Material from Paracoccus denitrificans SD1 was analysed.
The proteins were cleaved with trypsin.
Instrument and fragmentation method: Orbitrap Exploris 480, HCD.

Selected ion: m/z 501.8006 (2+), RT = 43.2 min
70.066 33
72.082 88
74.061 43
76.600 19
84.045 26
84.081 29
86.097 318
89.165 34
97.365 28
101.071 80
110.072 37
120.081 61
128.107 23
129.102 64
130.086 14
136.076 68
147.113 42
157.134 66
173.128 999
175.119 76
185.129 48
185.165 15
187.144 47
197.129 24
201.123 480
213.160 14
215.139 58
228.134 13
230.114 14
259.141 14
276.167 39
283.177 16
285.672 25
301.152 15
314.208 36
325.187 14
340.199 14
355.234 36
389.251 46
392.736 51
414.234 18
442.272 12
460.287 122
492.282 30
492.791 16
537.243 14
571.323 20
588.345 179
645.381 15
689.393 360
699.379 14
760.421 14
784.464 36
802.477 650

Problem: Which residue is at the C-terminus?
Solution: Residue: arginine (R).

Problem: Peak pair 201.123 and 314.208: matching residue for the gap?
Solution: For a gap of 113.085, the match is leucine or isoleucine (L/I), with residue mass 113.084.

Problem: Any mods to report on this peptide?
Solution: No reportable modification.

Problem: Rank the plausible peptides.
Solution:
#1 TVLTQALTR, probability 99%

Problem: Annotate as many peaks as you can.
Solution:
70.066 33 none
72.082 88 V immonium
74.061 43 a1
76.600 19 none
84.045 26 Q-NH3 immonium
84.081 29 none
86.097 318 L/I immonium
89.165 34 none
97.365 28 none
101.071 80 Q immonium
110.072 37 none
120.081 61 none
128.107 23 none
129.102 64 none
130.086 14 none
136.076 68 none
147.113 42 none
157.134 66 AL-CO internal
173.128 999 a2
175.119 76 y1
185.129 48 AL internal
185.165 15 VL-CO internal
187.144 47 LT-CO internal
197.129 24 LT-H2O internal
201.123 480 b2
213.160 14 VL internal
215.139 58 LT internal
228.134 13 none
230.114 14 TQ internal
259.141 14 y2-NH3
276.167 39 y2
283.177 16 none
285.672 25 y5-H2O(2+)
301.152 15 TQA internal
314.208 36 b3
325.187 14 none
340.199 14 none
355.234 36 none
389.251 46 y3
392.736 51 y7-H2O(2+)
414.234 18 LTQA internal
442.272 12 y4-H2O
460.287 122 y4
492.282 30 none
492.791 16 p-H2O(2+)
537.243 14 none
571.323 20 y5-NH3
588.345 179 y5
645.381 15 none
689.393 360 y6
699.379 14 none
760.421 14 none
784.464 36 y7-H2O
802.477 650 y7

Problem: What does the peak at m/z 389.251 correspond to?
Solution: What appears at m/z 389.251 is y3, namely the last 3 residues (LTR), charge 1+.

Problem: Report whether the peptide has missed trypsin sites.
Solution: There are none.

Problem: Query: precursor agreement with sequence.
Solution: m/z calculated: 501.8007. Resulting error: -0.3 ppm.